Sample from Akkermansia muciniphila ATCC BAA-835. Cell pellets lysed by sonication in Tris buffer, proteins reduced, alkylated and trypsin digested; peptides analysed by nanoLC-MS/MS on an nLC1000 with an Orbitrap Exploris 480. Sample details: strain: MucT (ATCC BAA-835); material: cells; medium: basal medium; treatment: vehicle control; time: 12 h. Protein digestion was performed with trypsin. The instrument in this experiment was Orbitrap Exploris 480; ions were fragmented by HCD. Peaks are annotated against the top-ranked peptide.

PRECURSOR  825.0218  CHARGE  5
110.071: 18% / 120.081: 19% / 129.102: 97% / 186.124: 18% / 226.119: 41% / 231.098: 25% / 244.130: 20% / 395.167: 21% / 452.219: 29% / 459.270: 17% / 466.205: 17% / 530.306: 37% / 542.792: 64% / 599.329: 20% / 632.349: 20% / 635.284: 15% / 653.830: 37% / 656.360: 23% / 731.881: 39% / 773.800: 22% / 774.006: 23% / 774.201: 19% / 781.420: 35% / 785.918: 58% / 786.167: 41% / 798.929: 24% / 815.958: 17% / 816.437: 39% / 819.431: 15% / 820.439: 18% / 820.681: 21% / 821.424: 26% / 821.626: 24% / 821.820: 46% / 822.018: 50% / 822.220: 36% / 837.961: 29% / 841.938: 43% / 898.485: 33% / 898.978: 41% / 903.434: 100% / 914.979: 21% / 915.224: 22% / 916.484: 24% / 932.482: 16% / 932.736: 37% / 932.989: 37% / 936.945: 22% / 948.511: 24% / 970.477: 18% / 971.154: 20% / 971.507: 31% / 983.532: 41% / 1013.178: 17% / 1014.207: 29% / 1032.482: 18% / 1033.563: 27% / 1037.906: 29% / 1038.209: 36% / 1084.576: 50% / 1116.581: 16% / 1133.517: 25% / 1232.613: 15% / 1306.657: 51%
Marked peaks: Imm-H 110.071, Imm-F 120.081, int(PAG) 226.119, b4 395.167, y4 459.270, b5 466.205, y5 530.306, y11^2 542.792, y15^2 781.420, parent-18^5 821.424, parent-17^5 821.626, parent-17^5 M+1 821.820, parent-17^5 M+2 822.018, parent-17^5 M+3 822.220, y16^2 837.961, y9-18 898.485, y9 916.484, b17^2 936.945, b27^3 970.477, b28^3 1013.178, y11 1084.576, y22-17^2 1116.581
Possible peptides:
1. DAAHAAFMDKMVRDELAFAGNGKIYSVKPAGDTLAVANR - 0.90
Chemical formula: C180H286N52O55S2
Theoretical neutral mass: 4120.0623 Da
Precursor error: +2.5 ppm
Intensity explained: 34%
Cleavages seen: 10 of 38
Taxon: Akkermansia muciniphila
Residues whose order the peaks leave open: D1-H4, A6-A17, F18-K23, Y25-V27, P29-A30, G31-L34, V36-R39